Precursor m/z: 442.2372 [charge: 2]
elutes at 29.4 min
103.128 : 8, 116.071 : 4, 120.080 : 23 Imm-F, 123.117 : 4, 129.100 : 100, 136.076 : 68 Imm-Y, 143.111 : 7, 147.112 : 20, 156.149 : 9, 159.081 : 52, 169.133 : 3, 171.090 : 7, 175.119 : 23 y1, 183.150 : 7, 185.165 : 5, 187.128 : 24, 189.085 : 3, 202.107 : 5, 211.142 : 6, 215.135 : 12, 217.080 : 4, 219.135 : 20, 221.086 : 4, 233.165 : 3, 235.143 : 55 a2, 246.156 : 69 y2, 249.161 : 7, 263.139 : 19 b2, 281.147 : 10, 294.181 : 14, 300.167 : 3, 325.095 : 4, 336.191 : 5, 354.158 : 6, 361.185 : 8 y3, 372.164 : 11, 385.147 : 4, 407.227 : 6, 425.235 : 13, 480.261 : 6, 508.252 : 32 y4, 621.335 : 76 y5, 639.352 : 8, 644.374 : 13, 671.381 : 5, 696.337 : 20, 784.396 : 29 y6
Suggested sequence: VYIFDAR 0.50; alternatively VYLFDAR 0.50
The sequence fits with Ile and with Leu.

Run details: Proteins were cut into peptides with trypsin.